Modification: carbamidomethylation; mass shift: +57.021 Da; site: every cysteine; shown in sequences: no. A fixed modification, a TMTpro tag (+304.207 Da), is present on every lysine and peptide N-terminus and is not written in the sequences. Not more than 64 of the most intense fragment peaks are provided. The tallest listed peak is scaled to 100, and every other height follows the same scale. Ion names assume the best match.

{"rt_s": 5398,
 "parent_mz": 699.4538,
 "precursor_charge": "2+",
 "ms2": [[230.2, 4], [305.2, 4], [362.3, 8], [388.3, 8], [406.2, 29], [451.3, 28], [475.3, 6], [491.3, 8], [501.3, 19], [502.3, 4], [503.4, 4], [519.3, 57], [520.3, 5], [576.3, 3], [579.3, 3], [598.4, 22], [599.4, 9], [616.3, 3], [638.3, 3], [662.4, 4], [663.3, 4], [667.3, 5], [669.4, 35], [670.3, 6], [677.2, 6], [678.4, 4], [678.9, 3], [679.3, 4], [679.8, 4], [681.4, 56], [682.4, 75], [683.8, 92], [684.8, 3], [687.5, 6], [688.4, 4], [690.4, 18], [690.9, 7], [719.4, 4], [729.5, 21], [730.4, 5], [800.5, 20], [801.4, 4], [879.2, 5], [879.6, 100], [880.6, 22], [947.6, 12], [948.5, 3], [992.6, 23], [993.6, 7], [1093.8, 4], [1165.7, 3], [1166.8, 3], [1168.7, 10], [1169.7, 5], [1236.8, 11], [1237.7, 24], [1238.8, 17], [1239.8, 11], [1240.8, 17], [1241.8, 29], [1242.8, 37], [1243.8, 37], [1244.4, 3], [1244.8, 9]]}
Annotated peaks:
406.2: b1+
451.3: y1+
491.3: a2+
501.3: b2-H2O+
519.3: b2+
520.3: b2+ 13C
598.4: y2+ or b3-H2O+
616.3: b3+
669.4: y3+
670.3: y3+ 13C
690.4: precursor-H2O++
729.5: b4+
730.4: b4+ 13C
800.5: b5+
801.4: b5+ 13C
879.6: y5+
880.6: y5+ 13C
947.6: b6+
948.5: b6+ 13C
992.6: y6+
993.6: y6+ 13C
Sequences that fit:
1. TLPIAFK [99%]
Molecular formula: C55[13C]14H114N10[15N]4O15
Intensity explained: 44%
Backbone bonds with an ion: 6 of 6
Taxon: Homo sapiens

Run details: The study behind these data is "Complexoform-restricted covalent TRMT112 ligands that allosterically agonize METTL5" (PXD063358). Sample species: Homo sapiens. The sample: strain: Ramos; material: cells; extract: streptavidin enrichment of probe-labelled proteins (protein-directed ABPP); method: TMT multiplex, MS3, Orbitrap; multiplexed conditions: DMSO or competitors FWG-1A, FWG-1B, FWG-2A, FWG-2B (50 µM, 3 h) followed by alkyne probes FWG-3A, FWG-3B, FWG-4A, FWG-4B (10 µM, 1 h); fraction: 01. The proteins underwent trypsin digestion. Fragmentation type: CID. Expect fragment mass errors of up to 0.5 m/z.